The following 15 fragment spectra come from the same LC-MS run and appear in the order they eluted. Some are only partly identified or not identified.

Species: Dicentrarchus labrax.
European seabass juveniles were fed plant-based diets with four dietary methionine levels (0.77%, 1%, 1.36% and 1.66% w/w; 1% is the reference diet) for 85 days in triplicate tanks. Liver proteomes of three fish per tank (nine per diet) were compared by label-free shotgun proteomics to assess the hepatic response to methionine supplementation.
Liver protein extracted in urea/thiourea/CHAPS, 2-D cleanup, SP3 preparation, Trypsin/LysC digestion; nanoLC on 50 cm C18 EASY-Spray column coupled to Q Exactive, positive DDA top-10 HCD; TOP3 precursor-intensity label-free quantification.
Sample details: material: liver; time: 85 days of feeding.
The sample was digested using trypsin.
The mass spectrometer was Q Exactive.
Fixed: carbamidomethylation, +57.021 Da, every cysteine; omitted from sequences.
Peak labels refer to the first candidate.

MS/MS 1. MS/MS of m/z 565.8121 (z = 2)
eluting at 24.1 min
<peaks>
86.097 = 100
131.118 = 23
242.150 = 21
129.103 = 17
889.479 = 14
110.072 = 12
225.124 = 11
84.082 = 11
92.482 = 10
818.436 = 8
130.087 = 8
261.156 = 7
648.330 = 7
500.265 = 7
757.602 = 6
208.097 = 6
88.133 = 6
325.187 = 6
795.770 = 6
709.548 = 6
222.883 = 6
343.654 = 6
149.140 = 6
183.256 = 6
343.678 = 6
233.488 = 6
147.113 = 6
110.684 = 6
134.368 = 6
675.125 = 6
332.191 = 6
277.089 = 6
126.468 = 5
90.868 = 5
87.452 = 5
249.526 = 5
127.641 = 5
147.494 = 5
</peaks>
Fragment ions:
147.113 y1 +K
261.156 y2 +N
332.191 y3 +A
648.330 y6 +TNT
818.436 y8 +GL
889.479 y9 +A
242.150 b2 +IQ
129.103 y1-18
130.087 y1-17
500.265 y10-18^2+
225.124 b2-17
84.082 imm K-17
86.097 imm L/I
Matches:
- IQAGLTNTANK	0.99
Matched intensity: 56%; Precursor neutral mass: 1129.610 Da

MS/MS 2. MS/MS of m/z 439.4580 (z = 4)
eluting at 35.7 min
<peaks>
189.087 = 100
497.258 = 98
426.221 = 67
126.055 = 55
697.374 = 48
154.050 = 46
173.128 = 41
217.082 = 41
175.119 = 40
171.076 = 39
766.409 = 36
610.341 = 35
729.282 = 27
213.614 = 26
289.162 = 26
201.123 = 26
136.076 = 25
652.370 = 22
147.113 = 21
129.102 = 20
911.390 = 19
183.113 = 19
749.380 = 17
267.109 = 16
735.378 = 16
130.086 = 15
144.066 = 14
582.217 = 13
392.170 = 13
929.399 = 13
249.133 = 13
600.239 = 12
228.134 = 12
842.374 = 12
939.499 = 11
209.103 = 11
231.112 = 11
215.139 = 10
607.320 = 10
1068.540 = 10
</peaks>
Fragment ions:
175.119 y1 +R
289.162 y2 +N
426.221 y3 +H
213.614 y3^2+
497.258 y4 +A
249.133 y4^2+
610.341 y5 +L
697.374 y6 +S
939.499 y8 +EI
1068.540 y9 +E
217.082 b2 +SE
189.087 a2
173.128 internal IS-28
183.113 internal IS-18
201.123 internal IS
209.103 internal AH
267.109 internal EH
Matches:
- SEFGEHEEISLAHNR	0.99
Matched intensity: 57%; Precursor neutral mass: 1753.803 Da

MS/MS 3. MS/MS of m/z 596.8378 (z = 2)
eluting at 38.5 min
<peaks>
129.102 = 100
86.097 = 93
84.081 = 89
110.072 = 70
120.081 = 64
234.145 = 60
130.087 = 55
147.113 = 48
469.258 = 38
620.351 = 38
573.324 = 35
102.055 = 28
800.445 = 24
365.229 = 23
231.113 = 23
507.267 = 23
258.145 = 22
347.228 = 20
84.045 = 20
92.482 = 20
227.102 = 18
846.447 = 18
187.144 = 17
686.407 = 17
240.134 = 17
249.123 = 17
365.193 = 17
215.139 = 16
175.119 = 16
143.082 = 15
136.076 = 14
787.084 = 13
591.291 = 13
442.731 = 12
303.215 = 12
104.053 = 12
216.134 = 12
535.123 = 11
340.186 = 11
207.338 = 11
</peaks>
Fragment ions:
147.113 y1 +K
234.145 y2 +S
347.228 y3 +I
573.324 y5 +PE
686.407 y6 +L
800.445 y7 +N
469.258 y8^2+ +H
143.082 b2 +AA
507.267 b5 +LHN
620.351 b6 +L
846.447 b8 +PE
129.102 y1-18
130.087 y1-17
216.134 y2-18
227.102 internal PE
340.186 internal LPE
365.193 internal LHN
84.045 imm E-18
84.081 imm K-17
86.097 imm L/I
102.055 imm E
110.072 imm H
Matches:
- AALHNLPEISK	0.99
Matched intensity: 72%; Precursor neutral mass: 1191.661 Da

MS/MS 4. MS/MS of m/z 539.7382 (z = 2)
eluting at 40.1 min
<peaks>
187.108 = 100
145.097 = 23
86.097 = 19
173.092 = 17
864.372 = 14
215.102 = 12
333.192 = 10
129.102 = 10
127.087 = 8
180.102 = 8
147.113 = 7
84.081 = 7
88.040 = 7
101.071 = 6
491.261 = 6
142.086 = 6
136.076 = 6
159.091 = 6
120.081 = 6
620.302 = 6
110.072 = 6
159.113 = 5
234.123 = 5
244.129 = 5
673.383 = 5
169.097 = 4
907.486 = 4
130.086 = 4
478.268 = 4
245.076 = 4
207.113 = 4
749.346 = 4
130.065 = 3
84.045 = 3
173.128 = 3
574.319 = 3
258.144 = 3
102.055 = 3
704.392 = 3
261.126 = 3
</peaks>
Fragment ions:
147.113 y1 +K
333.192 y2 +W
491.261 y4 +GT
620.302 y5 +E
749.346 y6 +E
864.372 y7 +D
215.102 b2 +DV
129.102 y1-18
130.086 y1-17
88.040 a1
187.108 a2
245.076 internal DE
84.045 imm E-18
84.081 imm K-17
102.055 imm E
159.091 imm W
Matches:
- DVDEEGTWK	0.99
Matched intensity: 56%; Precursor neutral mass: 1077.462 Da
Probable co-eluting peptide: TAAYVNAIEK [z=2] - b2 173.092, b3 244.129, y5 574.319, y6 673.383, y8 907.486

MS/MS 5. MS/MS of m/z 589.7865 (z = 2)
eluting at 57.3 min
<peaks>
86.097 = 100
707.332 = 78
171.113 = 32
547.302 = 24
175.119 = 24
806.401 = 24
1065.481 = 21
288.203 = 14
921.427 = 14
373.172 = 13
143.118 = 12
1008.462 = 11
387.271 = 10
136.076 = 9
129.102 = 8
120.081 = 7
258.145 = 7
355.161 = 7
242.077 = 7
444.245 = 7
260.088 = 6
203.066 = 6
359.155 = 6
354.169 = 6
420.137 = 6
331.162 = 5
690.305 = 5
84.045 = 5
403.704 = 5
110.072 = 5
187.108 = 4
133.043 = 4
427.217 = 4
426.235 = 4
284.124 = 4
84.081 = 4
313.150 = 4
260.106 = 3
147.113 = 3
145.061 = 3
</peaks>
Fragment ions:
175.119 y1 +R
288.203 y2 +L
387.271 y3 +V
547.302 y4 +C
707.332 y5 +C
354.169 y5^2+
806.401 y6 +V
403.704 y6^2+
921.427 y7 +D
1008.462 y8 +S
1065.481 y9 +G
171.113 b2 +LG
258.145 b3 +S
373.172 b4 +D
690.305 y5-17
355.161 b4-18
143.118 a2
145.061 internal GS
203.066 internal SD
242.077 internal GSD-18
260.088 internal GSD
260.106 internal VC
359.155 internal GSDV
420.137 internal VCC
86.097 imm L/I
133.043 imm C(cam)
Matches:
- LGSDVCCVLR	0.99
Matched intensity: 86%; Precursor neutral mass: 1177.558 Da

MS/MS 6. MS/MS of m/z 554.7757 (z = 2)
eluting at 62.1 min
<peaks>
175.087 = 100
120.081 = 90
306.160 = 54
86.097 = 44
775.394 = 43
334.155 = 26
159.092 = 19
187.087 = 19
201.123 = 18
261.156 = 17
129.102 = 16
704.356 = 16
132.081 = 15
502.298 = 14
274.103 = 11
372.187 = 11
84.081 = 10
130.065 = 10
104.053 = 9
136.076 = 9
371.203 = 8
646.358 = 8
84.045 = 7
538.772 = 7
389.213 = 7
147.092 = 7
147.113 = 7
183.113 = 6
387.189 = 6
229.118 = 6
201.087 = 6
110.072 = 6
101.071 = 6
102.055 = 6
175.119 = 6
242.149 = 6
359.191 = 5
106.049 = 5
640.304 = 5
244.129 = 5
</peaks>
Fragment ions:
147.113 y1 +K
261.156 y2 +N
389.213 y3 +Q
502.298 y4 +L
704.356 y6 +SD
775.394 y7 +A
334.155 b2 +FW
129.102 y1-18
244.129 y2-17
371.203 y3-18
372.187 y3-17
306.160 a2
201.123 internal DL-28
229.118 internal DL
242.149 internal LQ
274.103 internal ASD
387.189 internal ASDL
84.045 imm Q-17
84.081 imm K-17
86.097 imm L/I
101.071 imm Q
120.081 imm F
159.092 imm W
Matches:
- FWASDLQNK	0.99
Matched intensity: 66%; Precursor neutral mass: 1107.537 Da

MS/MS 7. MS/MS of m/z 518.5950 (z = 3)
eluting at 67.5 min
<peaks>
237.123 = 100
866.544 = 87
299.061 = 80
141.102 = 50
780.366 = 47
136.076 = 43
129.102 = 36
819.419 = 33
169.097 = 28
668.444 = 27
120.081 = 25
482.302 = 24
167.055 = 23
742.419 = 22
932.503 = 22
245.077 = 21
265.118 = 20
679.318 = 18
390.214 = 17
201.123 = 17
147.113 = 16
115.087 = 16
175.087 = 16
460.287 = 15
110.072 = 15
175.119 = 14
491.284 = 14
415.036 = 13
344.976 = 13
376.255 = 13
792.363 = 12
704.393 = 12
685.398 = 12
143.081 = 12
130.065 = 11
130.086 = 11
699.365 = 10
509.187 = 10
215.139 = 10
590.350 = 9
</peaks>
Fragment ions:
147.113 y1 +K
376.255 y3 +TK
491.284 y4 +D
590.350 y5 +V
704.393 y6 +N
819.419 y7 +D
932.503 y8 +L
265.118 b2 +TY
509.187 b4 +ED
129.102 y1-18
130.086 y1-17
237.123 a2
136.076 imm Y
Matches:
- TYEDILDNVDTKK	0.99
Matched intensity: 34%; Precursor neutral mass: 1552.763 Da

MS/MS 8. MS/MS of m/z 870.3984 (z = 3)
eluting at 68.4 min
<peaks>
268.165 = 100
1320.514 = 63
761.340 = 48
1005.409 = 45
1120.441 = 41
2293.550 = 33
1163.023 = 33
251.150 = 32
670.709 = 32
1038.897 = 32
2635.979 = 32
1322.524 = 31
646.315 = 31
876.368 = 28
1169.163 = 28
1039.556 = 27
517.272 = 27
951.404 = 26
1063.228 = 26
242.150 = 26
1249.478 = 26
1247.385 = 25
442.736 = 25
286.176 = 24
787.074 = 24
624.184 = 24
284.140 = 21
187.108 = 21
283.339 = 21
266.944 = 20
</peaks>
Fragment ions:
517.272 y5
646.315 y6 +E
761.340 y7 +D
876.368 y8 +D
1005.409 y9 +E
1120.441 y10 +D
1249.478 y11 +E
1320.514 y12 +A
187.108 b2 +VS
286.176 b3 +V
268.165 b3-18
242.150 internal IQ
Matches:
- VSVIQFQEETKAEDEDDEAAAER	0.90
Matched intensity: 49%; Precursor neutral mass: 2608.173 Da

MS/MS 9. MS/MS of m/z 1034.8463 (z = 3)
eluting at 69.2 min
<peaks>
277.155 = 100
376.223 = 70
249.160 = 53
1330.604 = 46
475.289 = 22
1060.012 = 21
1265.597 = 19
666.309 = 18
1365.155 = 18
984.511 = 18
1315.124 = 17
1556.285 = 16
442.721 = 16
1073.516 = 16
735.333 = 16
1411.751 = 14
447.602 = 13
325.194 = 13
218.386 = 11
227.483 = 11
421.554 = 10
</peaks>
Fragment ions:
1073.516 y11
1330.604 y13 +PC
1060.012 y20^2+
277.155 b2 +YI
376.223 b3 +V
475.289 b4 +V
984.511 b9
249.160 a2
Matches:
- YIVVVTDGHPITGYKEPCGGVQEAANEAK	0.60
Precursor neutral mass: 3101.517 Da

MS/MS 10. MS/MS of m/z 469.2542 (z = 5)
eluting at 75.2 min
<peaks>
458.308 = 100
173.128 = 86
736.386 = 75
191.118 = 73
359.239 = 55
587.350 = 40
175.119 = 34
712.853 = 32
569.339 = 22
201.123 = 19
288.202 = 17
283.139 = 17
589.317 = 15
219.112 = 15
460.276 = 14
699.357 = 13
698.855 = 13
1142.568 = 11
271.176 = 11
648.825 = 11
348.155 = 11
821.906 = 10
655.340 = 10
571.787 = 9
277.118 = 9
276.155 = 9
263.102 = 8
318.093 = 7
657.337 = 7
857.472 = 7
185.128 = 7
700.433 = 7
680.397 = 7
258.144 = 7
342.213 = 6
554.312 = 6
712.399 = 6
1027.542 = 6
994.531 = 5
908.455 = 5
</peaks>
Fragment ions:
175.119 y1 +R
288.202 y2 +L
359.239 y3 +A
458.308 y4 +V
587.350 y5 +E
700.433 y6 +I
219.112 b2 +AF
821.906 b15^2+
271.176 y2-17
342.213 y3-17
569.339 y5-18
191.118 a2
185.128 internal AL
263.102 internal FD
283.139 internal PGQ
318.093 internal DSD
Matches:
- AFDSDIHALRPHPGQIEVALR	0.90
Matched intensity: 52%; Precursor neutral mass: 2341.235 Da

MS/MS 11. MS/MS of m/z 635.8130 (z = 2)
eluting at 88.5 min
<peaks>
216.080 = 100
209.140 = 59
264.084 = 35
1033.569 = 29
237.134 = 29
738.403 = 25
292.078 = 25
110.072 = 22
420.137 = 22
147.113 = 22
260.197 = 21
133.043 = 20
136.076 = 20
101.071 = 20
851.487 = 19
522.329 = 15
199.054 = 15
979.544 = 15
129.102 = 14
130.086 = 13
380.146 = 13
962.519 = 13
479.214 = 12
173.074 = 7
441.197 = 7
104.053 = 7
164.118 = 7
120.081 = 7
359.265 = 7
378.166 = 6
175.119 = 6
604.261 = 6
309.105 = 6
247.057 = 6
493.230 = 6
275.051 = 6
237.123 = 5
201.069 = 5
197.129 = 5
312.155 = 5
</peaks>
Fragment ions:
147.113 y1 +K
260.197 y2 +I
359.265 y3 +V
522.329 y4 +Y
738.403 y6 +TD
851.487 y7 +L
979.544 y8 +Q
292.078 b2 +CM
420.137 b3 +Q
129.102 y1-18
130.086 y1-17
962.519 y8-17
133.043 a1
264.084 a2
378.166 internal DYV
380.146 internal TDY
479.214 internal TDYV
493.230 internal LTDY
101.071 imm Q
104.053 imm M
136.076 imm Y
Matches:
- CMQLTDYVIK	0.99
Matched intensity: 51%; Precursor neutral mass: 1269.611 Da

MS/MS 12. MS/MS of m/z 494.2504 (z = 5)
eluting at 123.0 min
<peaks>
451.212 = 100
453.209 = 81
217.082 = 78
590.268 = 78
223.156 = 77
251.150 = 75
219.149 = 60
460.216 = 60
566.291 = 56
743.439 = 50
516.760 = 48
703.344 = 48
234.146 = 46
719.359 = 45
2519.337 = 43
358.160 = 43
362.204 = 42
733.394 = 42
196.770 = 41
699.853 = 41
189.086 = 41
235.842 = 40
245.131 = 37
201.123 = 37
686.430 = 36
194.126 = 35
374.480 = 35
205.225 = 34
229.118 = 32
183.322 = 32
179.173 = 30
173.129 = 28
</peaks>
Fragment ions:
234.146 y2 +SK
362.204 y3 +Q
719.359 y6 +DLE
251.150 b2 +HL
453.209 b4 +SD
590.268 b5 +H
703.344 b6 +L
460.216 b8^2+ +SE
516.760 b9^2+ +L
566.291 b10^2+ +V
451.212 b8-18^2+
223.156 a2
173.129 internal LS-28
189.086 internal SE-28
201.123 internal LS
217.082 internal SE
229.118 internal VE
358.160 internal DLE
Matches:
- HLSDHLSELVEHTLHDLEQSK	0.99
Matched intensity: 65%; Precursor neutral mass: 2466.216 Da

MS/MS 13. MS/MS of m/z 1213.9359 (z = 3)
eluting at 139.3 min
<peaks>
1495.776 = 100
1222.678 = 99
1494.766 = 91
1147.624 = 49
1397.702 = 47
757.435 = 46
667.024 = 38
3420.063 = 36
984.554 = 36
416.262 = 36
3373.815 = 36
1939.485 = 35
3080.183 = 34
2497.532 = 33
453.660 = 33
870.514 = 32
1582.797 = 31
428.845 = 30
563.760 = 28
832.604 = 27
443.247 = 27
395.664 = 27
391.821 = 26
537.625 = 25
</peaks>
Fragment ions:
416.262 y4
757.435 y7 +NQV
870.514 y8 +I
984.554 y9 +N
1147.624 y10 +Y
1397.702 y12 +SY
1494.766 y13 +P
1495.776 y13 isotope
Matches:
- VSQTPVATASGPNFSLADLDSSPSYYNINQVALGR	0.60
Precursor neutral mass: 3638.786 Da

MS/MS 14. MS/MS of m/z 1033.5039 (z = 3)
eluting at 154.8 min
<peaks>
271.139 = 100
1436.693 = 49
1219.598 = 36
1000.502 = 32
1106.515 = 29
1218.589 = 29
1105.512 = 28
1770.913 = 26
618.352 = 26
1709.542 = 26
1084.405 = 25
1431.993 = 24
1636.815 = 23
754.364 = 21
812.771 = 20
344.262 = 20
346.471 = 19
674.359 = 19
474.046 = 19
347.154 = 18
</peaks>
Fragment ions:
618.352 y5
1105.512 y10
1218.589 y11 +L
1436.693 y13 +FA
1636.815 y15 +SL
271.139 b3 +AQA
1106.515 y10 isotope
1219.598 y11 isotope
Matches:
- AQALMDNIDTFIESLFALAGDEDSEVRK	0.60
Precursor neutral mass: 3097.490 Da

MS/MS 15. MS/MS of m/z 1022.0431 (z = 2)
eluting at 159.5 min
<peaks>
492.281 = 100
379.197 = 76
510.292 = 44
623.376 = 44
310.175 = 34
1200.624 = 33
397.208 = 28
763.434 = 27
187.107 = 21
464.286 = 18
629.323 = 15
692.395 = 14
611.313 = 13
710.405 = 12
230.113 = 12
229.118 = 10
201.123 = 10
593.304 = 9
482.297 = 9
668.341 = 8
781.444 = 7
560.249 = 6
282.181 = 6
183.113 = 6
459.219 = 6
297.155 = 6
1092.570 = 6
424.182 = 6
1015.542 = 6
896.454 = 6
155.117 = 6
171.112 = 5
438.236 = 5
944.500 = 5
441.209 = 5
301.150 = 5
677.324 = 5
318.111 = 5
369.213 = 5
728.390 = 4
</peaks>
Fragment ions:
187.107 y2 +AP
310.175 b3 +[Gln->pyro-Glu]-QVV
397.208 b4 +S
510.292 b5 +L
623.376 b6 +L
710.405 b7 +S
781.444 b8 +A
944.500 b9 +Y
1015.542 b10 +A
1200.624 b12 +NA
297.155 y3-18
379.197 b4-18
492.281 b5-18
692.395 b7-18
763.434 b8-18
183.113 a2
282.181 a3
369.213 a4
482.297 a5
171.112 internal AV
201.123 internal SL
230.113 internal TQ
301.150 internal TQA
Matches:
- [Gln->pyro-Glu]-QVVSLLSAYANAVGLGTTQAP	0.99
Matched intensity: 79%; Precursor neutral mass: 2042.072 Da